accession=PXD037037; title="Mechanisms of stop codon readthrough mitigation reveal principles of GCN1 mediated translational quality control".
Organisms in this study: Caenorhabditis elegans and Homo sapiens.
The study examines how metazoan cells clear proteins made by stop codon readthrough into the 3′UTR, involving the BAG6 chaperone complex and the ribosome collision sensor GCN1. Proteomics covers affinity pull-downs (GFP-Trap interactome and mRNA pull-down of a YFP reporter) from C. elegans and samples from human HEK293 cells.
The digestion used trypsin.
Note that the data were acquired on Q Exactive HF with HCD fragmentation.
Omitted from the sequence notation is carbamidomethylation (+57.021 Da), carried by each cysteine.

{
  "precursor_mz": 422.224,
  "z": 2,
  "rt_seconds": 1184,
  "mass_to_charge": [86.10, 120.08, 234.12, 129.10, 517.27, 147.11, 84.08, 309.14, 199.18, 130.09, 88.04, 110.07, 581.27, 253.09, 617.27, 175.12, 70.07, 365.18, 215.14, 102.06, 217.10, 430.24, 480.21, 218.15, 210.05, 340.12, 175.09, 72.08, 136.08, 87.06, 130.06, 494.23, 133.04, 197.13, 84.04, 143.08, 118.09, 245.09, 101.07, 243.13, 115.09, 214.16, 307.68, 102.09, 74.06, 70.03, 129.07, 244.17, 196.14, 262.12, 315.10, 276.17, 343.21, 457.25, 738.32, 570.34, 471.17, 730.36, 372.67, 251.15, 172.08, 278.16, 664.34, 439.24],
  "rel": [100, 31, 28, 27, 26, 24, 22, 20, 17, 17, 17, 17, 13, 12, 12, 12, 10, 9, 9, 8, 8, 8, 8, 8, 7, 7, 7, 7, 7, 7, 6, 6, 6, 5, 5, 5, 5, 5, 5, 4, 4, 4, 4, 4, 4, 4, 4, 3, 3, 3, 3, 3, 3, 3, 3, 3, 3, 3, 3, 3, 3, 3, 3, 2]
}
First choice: LLHDSMK (prob. 99%)
Mods: none
Elemental formula: C36H62N10O11S
Calculated mass: 842.4320 Da
Bond coverage: 6 of 6
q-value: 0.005
Protein: Annexin (nex-2, Q27512)
Location: 430-436
Peak identities: 84.08 [imm K-NH3]; 86.10 [imm L/I]; 88.04 [imm D]; 110.07 [imm H]; 129.10 [y1-H2O+]; 130.09 [y1-NH3+]; 147.11 [y1+]; 199.18 [a2+]; 278.16 [y2+]; 309.14 [y5++]; 340.12 [int HDS]; 365.18 [y3+]; 471.17 [int HDSM]; 480.21 [y4+]; 617.27 [y5+]; 730.36 [y6+]